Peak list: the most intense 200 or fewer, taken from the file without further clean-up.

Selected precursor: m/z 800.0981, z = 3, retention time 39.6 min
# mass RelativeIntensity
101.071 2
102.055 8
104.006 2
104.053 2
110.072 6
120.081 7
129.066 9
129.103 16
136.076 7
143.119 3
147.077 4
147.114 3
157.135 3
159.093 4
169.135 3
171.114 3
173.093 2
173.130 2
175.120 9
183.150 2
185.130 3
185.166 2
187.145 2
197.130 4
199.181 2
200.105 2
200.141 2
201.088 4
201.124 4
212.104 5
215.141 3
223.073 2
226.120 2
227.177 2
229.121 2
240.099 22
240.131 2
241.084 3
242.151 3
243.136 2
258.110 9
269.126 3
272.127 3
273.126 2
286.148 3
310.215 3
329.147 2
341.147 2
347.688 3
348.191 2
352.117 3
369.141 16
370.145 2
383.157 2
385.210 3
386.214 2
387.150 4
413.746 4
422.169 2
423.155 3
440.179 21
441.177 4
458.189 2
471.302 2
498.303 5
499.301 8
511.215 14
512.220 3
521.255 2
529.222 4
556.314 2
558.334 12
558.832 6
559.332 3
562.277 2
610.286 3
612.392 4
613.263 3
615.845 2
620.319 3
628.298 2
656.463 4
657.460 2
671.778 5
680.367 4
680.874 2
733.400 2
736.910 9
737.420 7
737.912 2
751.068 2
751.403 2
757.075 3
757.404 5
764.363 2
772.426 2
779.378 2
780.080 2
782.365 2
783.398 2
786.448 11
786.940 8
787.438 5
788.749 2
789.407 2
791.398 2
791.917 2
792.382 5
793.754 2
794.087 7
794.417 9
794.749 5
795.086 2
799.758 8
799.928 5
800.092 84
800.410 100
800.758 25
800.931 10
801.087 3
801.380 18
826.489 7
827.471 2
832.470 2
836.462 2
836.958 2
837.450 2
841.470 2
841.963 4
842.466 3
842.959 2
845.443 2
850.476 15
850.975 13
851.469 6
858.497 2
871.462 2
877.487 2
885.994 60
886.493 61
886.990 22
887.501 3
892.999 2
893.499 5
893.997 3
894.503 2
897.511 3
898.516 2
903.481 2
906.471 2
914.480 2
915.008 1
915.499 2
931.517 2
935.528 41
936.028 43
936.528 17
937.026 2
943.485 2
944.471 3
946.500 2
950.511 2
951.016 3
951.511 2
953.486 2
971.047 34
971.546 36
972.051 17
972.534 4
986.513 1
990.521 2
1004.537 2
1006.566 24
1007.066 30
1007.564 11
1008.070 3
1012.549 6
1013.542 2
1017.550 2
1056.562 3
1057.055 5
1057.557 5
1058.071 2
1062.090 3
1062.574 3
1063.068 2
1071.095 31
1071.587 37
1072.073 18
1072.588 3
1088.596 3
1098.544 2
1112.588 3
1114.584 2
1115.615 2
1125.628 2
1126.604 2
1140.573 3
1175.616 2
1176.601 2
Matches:
- EQEAAVAQVIEDTRSDVVVLAR (confidence 99%)
Error: +9.4 ppm; Share of listed intensity explained: 61%; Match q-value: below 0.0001; Measured neutral mass: 2397.272 Da
Peak labels:
| m/z | ion |
|---|---|
| 101.071 | Imm-Q |
| 102.055 | a1 |
| 143.119 | internal AV-CO |
| 157.135 | internal LA-CO |
| 171.114 | internal AV |
| 173.093 | internal EA-CO |
| 175.120 | y1 |
| 185.130 | internal LA |
| 200.105 | internal AQ |
| 201.088 | internal EA |
| 215.141 | internal IE-CO |
| 240.099 | b2-H2O |
| 241.084 | b2-NH3 |
| 242.151 | internal AAV |
| 243.136 | internal IE |
| 258.110 | b2 |
| 272.127 | internal EAA |
| 329.147 | internal QEA |
| 369.141 | b3-H2O |
| 370.145 | b3-H2O M+1 |
| 387.150 | b3 |
| 440.179 | b4-H2O |
| 458.189 | b4 |
| 499.301 | y9-NH3++ |
| 511.215 | b5-H2O |
| 512.220 | b5-H2O M+1 |
| 558.334 | y10++ |
| 558.832 | y10++ M+1 |
| 559.332 | y10++ M+2 |
| 610.286 | b6-H2O |
| 615.845 | y11++ |
| 628.298 | b6 |
| 680.367 | y12++ |
| 680.874 | y12++ M+1 |
| 736.910 | y13++ |
| 757.075 | y21+++ |
| 757.404 | y21+++ M+1 |
| 786.448 | y14++ |
| 794.087 | prec-H2O+++ |
| 794.417 | prec-H2O+++ M+1 |
| 794.749 | prec-H2O+++ M+2 |
| 795.086 | prec-H2O+++ M+3 |
| 800.092 | prec+++ |
| 841.963 | y15-NH3++ |
| 842.466 | y15-NH3++ M+1 |
| 850.476 | y15++ |
| 850.975 | y15++ M+1 |
| 851.469 | y15++ M+2 |
| 877.487 | y16-NH3++ |
| 885.994 | y16++ |
| 886.493 | y16++ M+1 |
| 886.990 | y16++ M+2 |
| 935.528 | y17++ |
| 936.028 | y17++ M+1 |
| 936.528 | y17++ M+2 |
| 937.026 | y17++ M+3 |
| 971.047 | y18++ |
| 971.546 | y18++ M+1 |
| 972.051 | y18++ M+2 |
| 1006.566 | y19++ |
| 1007.066 | y19++ M+1 |
| 1007.564 | y19++ M+2 |
| 1008.070 | y19++ M+3 |
| 1062.090 | y20-H2O++ |
| 1062.574 | y20-NH3++ |
| 1063.068 | y20-NH3++ M+1 |
| 1071.095 | y20++ |
| 1071.587 | y20++ M+1 |
| 1112.588 | b21++ |
| 1126.604 | y21-NH3++ |

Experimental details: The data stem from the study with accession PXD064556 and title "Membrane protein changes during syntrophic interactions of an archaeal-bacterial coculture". The study covers Nitratidesulfovibrio vulgaris str. Hildenborough and Methanococcus maripaludis S2. The study examines how membrane proteins change when the methanogenic archaeon Methanococcus maripaludis grows in syntrophic coculture with the bacterium Desulfovibrio vulgaris. Monocultures of each partner and cocultures were grown anaerobically in CCMA medium to stationary phase, in 5 biological replicates each, and analysed by label-free proteomics. Sample details: material: whole cells; medium: CCMA medium, anaerobic, 37 °C; time: stationary phase. The proteins had been digested by trypsin. Instrument and fragmentation method: Orbitrap Exploris 480, HCD.